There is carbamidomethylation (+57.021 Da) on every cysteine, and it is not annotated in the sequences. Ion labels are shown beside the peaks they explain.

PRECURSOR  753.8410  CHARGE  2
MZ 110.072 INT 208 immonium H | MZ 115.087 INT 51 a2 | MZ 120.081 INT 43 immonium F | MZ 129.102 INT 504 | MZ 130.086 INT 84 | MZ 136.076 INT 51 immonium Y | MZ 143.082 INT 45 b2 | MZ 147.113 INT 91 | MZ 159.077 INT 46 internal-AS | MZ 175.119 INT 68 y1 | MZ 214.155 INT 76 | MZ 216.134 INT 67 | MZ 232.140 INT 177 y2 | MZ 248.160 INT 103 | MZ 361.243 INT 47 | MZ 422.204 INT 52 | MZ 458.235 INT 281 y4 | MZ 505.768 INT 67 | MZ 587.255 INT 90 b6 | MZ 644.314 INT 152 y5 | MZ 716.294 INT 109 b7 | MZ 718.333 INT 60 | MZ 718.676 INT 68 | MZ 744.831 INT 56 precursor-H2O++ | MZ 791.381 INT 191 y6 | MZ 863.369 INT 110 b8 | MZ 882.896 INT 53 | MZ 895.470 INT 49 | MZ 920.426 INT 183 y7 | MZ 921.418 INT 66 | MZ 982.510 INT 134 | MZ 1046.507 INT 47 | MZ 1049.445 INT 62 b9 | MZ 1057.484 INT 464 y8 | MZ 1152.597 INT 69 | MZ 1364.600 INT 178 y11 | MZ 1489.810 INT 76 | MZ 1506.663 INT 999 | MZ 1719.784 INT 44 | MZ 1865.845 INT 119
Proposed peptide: AASGYHEFWPEGR (secure)
Chemical formula: C69H91N19O20
Precursor mass error: -0.9 ppm
Share of listed intensity explained: 47%
Bonds covered: 8 of 12
Measured neutral mass: 1505.667 Da
Specificity: one end was not made by the enzyme
Stretches of unproven order: S3-Y5, P10-E11

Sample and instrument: Organism of origin: Nematostella vectensis. The proteins underwent trypsin digestion. Tandem mass spectra were obtained on Q Exactive. Multiply charged fragments may be listed at their singly charged m/z, since the data were charge-deconvoluted.